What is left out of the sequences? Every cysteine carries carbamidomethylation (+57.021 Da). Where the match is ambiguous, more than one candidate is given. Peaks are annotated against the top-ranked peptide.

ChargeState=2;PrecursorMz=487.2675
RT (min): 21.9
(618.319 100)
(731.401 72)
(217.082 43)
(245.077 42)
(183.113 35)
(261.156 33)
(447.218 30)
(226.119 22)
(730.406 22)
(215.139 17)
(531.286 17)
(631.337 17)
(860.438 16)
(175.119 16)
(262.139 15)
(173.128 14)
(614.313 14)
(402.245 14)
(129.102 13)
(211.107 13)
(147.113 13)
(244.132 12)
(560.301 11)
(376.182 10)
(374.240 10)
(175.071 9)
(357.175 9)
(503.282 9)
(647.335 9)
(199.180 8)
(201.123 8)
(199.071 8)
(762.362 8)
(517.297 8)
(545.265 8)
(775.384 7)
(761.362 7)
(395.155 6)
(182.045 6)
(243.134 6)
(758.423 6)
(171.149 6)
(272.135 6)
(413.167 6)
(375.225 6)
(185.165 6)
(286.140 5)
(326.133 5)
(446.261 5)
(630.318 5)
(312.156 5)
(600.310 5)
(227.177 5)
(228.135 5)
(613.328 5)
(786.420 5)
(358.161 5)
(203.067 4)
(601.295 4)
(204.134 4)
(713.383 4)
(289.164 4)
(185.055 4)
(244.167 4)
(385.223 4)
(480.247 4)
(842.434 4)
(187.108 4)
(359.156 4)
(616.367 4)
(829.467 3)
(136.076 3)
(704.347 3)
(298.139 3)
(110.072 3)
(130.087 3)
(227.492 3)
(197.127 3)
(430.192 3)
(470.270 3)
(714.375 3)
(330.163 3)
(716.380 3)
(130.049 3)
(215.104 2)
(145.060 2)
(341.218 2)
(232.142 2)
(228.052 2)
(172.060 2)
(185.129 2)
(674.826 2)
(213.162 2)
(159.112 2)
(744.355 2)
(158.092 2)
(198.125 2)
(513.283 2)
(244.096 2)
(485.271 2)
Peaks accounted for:
y(1)-H2O: 129.10
y(1)-NH3: 130.09
b(2): 145.06
y(1): 147.11
y(2)-NH3: 187.11
y(2): 204.13
b(3)-H2O: 226.12
b(3): 244.13
y(3): 261.16
y(4): 374.24
y(5)-H2O: 485.27
y(5): 503.28
b(6): 600.31
y(6)-H2O: 613.33
y(6)-NH3: 614.31
y(6): 631.34
b(7): 713.38
y(7): 730.41
y(8): 829.47
Suggested sequence: GSVVQELGGK
Posterior probability: 99%
Modified residues: none
Error: -3.7 ppm
Backbone bonds with an ion: 8 of 9
Source protein: Laminin subunit gamma-2 (LAMC2, A0AAA9ST58)
Position in protein: 809-818
Species: Bos taurus
Precursor neutral mass: 972.520 Da
Order not fixed by the main ion series: G1-S2

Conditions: The sample was prepared from Bos taurus. Recorded for this sample: strain: Holstein; material: rumen epithelium. Digest: trypsin. Measured on Q Exactive HF (HCD).